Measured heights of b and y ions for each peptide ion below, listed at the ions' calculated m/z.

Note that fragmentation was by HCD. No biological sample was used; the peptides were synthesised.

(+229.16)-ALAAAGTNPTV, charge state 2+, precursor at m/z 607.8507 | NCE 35
118.086 30 y1+
219.134 290 y2+
301.207 210 b1+
316.187 869 y3+
414.291 290 b2+
485.328 569 b3+
556.366 999 b4+
627.403 779 b5+
684.424 639 b6+
785.472 579 b7+
899.515 939 b8+

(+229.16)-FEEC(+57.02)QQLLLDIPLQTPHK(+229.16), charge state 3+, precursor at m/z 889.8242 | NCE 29
257.171 40 y2++
305.697 170 y3++
356.221 50 y4++
376.276 90 y1+
377.239 10 b1+
420.250 60 y5++
476.793 20 y6++
506.281 30 b2+
513.335 80 y2+
525.319 869 y7++
581.861 200 y8++
610.387 609 y3+
635.324 70 b3+
711.435 200 y4+
752.458 20 y11++
795.354 60 b4+
839.494 80 y5+
923.413 100 b5+
952.578 80 y6+
1049.630 999 y7+
1051.472 210 b6+
1162.715 50 y8+
1164.556 240 b7+
1503.910 10 y11+
1505.751 220 b10+
1618.835 160 b11+

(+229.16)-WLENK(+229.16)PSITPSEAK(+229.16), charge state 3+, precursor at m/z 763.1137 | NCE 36
376.276 304 y1+
380.724 43 y5++
416.250 304 b1+
447.313 304 y2+
529.334 174 b2+
565.342 478 b5++
576.355 130 y3+
657.385 391 b7++
658.376 261 b3+
663.387 130 y4+
713.927 348 b8++
758.461 130 y10++
760.440 999 y5+
764.450 434 b9++
772.419 130 b4+
815.482 174 y11++
861.488 348 y6+
880.004 130 y12++
921.014 87 b12++
936.546 261 y13++
956.533 43 b13++
974.572 174 y7+
1061.604 87 y8+
1129.677 87 b5+
1158.657 521 y9+
1527.894 43 b9+

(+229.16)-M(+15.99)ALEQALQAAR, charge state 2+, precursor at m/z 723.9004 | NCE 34
175.119 999 y1+
246.156 120 y2+
317.193 190 y3+
377.206 410 b1+
445.252 280 y4+
448.243 190 b2+
558.336 130 y5+
561.327 200 b3+
629.373 150 y6+
690.369 110 b4+
757.432 330 y7+
886.474 220 y8+
889.465 190 b6+
999.558 200 y9+
1002.549 90 b7+
1070.595 400 y10+

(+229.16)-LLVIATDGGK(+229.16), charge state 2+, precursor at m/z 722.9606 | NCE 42
343.254 999 b1+
376.276 130 y1+
433.297 80 y2+
456.338 869 b2+
490.319 589 y3+
555.407 519 b3+
605.346 100 y4+
668.491 150 b4+
706.393 130 y5+
739.528 70 b5+
777.430 180 y6+
840.576 20 b6+
890.514 120 y7+
955.603 40 b7+
989.583 60 y8+
1102.667 40 y9+

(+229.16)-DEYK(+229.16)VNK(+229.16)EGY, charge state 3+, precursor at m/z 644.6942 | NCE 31
182.081 85 y1+
345.197 525 b1+
474.240 576 b2+
497.784 423 b4++
547.318 356 b5++
604.340 288 b6++
637.303 186 b3+
648.390 373 y7++
725.403 356 y4+
729.922 813 y8++
794.443 999 y9++
839.446 711 y5+
938.514 491 y6+
1093.629 102 b5+

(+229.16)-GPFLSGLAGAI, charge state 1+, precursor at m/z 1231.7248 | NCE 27
287.192 90 b1+
384.244 20 b2+
531.313 220 b3+
588.335 20 y7+
644.397 639 b4+
701.419 20 y8+
731.429 490 b5+
788.450 260 b6+
901.534 889 b7+
945.540 150 y10+
972.572 999 b8+
1029.593 380 b9+
1100.630 829 b10+

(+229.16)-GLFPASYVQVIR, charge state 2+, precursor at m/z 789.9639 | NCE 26
175.119 270 y1+
287.192 100 b1+
400.276 400 b2+
547.344 999 b3+
646.872 60 y11++
715.434 60 b5+
802.466 30 b6+
965.529 110 b7+
1032.584 919 y9+
1064.598 120 b8+
1179.652 350 y10+
1192.656 90 b9+
1291.725 100 b10+
1404.809 140 b11+

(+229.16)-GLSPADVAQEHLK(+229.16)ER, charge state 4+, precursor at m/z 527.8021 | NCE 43
175.119 150 y1+
287.192 160 b1+
304.162 30 y2+
304.526 10 y5+++
331.213 20 y3++
387.755 50 y4++
400.276 350 b2+
413.905 10 y8+++
456.285 210 y5++
487.308 999 b3+
584.361 10 b4+
584.835 130 y7++
620.354 320 y8++
655.398 60 b5+
661.419 30 y3+
669.888 100 y9++
727.402 110 y10++
762.920 50 y11++
770.425 300 b6+
774.503 20 y4+
869.493 10 b7+
911.562 20 y5+
1040.605 20 y6+

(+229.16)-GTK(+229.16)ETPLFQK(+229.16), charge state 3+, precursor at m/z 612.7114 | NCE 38
287.192 70 b1+
326.205 30 y3++
373.252 90 b3++
376.276 709 y1+
388.239 50 b2+
431.273 100 y5++
437.774 799 b4++
488.297 999 b5++
504.334 500 y2+
536.824 50 b6++
593.366 669 b7++
651.403 699 y3+
666.900 290 b8++
724.948 60 y8++
730.929 180 b9++
764.487 190 y4+
775.471 60 y9++
861.540 669 y5+
874.540 140 b4+
962.587 150 y6+
975.588 120 b5+
1091.630 40 y7+
1185.724 60 b7+
1332.793 50 b8+

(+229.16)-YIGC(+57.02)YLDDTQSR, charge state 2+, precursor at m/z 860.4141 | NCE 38
175.119 280 y1+
262.151 80 y2+
390.210 60 y3+
393.234 799 b1+
491.257 999 y4+
506.318 240 b2+
563.339 120 b3+
606.284 559 y5+
721.311 80 y6+
723.370 270 b4+
834.395 40 y7+
886.433 210 b5+
997.458 50 y8+
999.517 80 b6+
1114.544 130 b7+
1157.489 30 y9+
1214.511 170 y10+
1229.571 140 b8+
1327.595 110 y11+
1330.619 10 b9+
1545.709 20 b11+

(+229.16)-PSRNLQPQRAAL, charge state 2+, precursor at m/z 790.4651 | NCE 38
430.277 197 y4+
463.274 545 b6++
511.801 212 b7++
570.356 439 b3+
575.830 348 b8++
653.881 999 b9++
655.389 636 y6+
689.399 424 b10++
724.918 757 b11++
783.447 212 y7+
797.483 272 b5+
896.531 363 y8+
925.542 923 b6+
1010.574 469 y9+
1150.653 212 b8+